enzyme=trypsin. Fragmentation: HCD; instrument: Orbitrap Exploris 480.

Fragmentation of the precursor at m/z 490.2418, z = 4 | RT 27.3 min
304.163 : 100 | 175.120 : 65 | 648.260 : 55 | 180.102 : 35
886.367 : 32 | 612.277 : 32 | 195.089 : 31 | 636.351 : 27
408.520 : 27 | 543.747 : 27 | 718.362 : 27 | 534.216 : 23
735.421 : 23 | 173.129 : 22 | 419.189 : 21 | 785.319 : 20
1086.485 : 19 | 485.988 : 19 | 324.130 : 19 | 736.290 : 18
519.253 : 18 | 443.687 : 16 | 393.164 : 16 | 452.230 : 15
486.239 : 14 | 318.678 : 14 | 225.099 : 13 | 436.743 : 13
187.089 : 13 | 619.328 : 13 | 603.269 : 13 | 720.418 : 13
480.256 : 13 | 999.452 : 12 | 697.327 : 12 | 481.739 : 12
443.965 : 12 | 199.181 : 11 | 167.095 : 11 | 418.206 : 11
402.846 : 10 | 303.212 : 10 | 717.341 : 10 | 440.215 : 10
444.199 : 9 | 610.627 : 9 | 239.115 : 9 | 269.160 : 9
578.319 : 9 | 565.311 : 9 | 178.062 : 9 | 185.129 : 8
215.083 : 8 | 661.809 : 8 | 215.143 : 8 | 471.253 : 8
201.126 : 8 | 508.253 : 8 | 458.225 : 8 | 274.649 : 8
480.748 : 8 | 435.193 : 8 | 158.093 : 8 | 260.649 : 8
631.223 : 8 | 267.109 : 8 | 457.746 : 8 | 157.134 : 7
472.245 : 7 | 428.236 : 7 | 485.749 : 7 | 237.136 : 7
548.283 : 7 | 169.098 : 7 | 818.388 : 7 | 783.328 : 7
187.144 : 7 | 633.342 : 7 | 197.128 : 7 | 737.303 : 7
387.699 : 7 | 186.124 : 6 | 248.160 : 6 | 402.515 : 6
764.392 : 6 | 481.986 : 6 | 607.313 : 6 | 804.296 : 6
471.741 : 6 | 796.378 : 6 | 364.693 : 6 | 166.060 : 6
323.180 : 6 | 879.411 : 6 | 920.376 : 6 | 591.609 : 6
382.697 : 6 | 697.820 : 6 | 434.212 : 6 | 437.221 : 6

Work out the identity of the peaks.
y1 +R at 175.120, y2 +E at 304.163, y3 +D at 419.189, y4 +D at 534.216, y5 +N at 648.260, y6 +H at 785.319, y6(2+) at 393.164, y7 +T at 886.367, y7(2+) at 443.687, y8 +I at 999.452, y9 +S at 1086.485, y9(2+) at 543.747, y10(2+) +H at 612.277, y10(3+) at 408.520, y11(2+) +V at 661.809, y12(2+) +A at 697.327, y14(2+) +EI at 818.388, y15(4+) +H at 443.965, y16(3+) +G at 610.627, b2 +KG at 186.124, b3 +H at 323.180, b4 +E at 452.230, b5 +I at 565.311, b6 +A at 636.351, b6(2+) at 318.678, b7 +V at 735.421, b8(2+) +H at 436.743, b9(2+) +S at 480.256, y1-NH3 at 158.093, y10-H2O(2+) at 603.269, b2-NH3 at 169.098, b4-H2O at 434.212, b5-NH3 at 548.283, b5-NH3(2+) at 274.649, b6-NH3 at 619.328, b9-H2O(2+) at 471.253, b9-NH3(2+) at 471.741, b11-H2O(2+) at 578.319, prec-NH3(4+) at 485.988, int. IA-CO at 157.134, int. SI-CO at 173.129, int. IA at 185.129, int. GH at 195.089, int. SI at 201.126, int. HS at 225.099, int. VH at 237.136, int. TH at 239.115, int. HE at 267.109, int. GHE at 324.130, prec-NH3(4+) 13C at 486.239

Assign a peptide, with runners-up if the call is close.
KGHEIAVHSITHNDDER (99%)